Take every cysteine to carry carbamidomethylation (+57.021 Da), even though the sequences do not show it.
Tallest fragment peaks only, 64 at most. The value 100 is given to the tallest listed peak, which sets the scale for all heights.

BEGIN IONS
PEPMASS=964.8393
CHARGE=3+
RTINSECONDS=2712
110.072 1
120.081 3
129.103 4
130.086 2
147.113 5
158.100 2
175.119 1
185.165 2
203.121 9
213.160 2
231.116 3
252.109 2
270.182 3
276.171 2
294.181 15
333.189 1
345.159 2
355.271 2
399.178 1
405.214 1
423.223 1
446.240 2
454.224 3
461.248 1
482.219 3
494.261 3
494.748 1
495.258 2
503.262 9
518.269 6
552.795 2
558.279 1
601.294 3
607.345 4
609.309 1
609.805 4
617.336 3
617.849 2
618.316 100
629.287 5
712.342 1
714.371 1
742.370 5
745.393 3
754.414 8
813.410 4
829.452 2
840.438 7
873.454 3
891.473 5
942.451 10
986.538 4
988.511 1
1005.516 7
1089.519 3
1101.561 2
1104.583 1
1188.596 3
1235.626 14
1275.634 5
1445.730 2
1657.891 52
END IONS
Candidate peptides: {"IMKTCFSPNRVIGLSSDLQQVGGASAR": "90%"}
Modifications: only the fixed ones
Theoretical neutral mass: 2891.4746 Da
Mass error: +7.4 ppm
Protein: Eukaryotic translation initiation factor 3 subunit F (EIF3F, O00303)
Residues: 252-278
Organism: Homo sapiens
Precursor neutral mass: 2891.496 Da
Stretches of unproven order: I1-R10, V11-I12, G13-L14, G23-A24, S25-A26
Fragment assignments: 1657.891 is y17, 518.269 is y6, 1275.634 is y13, 986.538 is y10, 745.393 is y8, 270.182 is internal VIG, 873.454 is y9, 120.081 is immonium F, 617.336 is y7, 1188.596 is y12, 185.165 is internal VI-CO, 1445.730 is y15, 829.452 is y17 2+, 213.160 is internal VI, 1101.561 is y11, 461.248 is y5, 333.189 is y3, 714.371 is y15-H2O 2+, 175.119 is y1, 609.309 is b10-H2O 2+

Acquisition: The biological material was derived from Homo sapiens. Fragment ions were generated by HCD.